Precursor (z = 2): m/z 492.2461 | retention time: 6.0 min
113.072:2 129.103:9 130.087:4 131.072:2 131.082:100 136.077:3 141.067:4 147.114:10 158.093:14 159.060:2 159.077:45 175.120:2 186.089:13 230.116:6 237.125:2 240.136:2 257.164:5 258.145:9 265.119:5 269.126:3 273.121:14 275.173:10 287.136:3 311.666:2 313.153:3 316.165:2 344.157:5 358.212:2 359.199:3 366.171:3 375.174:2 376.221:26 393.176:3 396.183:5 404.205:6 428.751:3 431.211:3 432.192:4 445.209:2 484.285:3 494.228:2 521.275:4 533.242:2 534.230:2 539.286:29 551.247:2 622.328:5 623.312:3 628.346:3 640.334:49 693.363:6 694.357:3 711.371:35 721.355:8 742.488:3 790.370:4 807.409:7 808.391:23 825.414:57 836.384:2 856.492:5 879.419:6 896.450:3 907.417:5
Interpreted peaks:
147.114,y_1
275.173,y_2
376.221,y_3
539.286,y_4
640.334,y_5
711.371,y_6
825.414,y_7
896.450,y_8
159.077,b_2
273.121,b_3
344.157,b_4
445.209,b_5
129.103,y_1-H2O
130.087,y_1-NH3
257.164,y_2-H2O
258.145,y_2-NH3
358.212,y_3-H2O
359.199,y_3-NH3
521.275,y_4-H2O
622.328,y_5-H2O
623.312,y_5-NH3
311.666,y_5-H2O++
693.363,y_6-H2O
807.409,y_7-H2O
808.391,y_7-NH3
404.205,y_7-H2O++
879.419,y_8-NH3
141.067,b_2-H2O
131.082,a_2
316.165,a_4
158.093,internal AN-CO
186.089,internal AN
230.116,internal TQ
237.125,internal TY-CO
265.119,internal TY
269.126,internal NAT-H2O
287.136,internal NAT
393.176,internal YTQ
494.228,internal TYTQ
136.077,imm. Y
Possible peptides:
- SANATYTQK | almost certain
Mods: none; Chemical formula: C41H66N12O16; Precursor error: +5.8 ppm; Explained intensity: 88%; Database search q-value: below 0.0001; Protein: Lipoprotein (C3Y92_02590, A0A4P6HIH3)

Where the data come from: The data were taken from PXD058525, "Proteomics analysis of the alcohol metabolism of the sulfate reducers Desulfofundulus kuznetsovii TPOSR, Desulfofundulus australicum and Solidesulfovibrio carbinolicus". Peptides were produced with trypsin as the protease. Data were collected with HCD fragmentation on Orbitrap Exploris 480.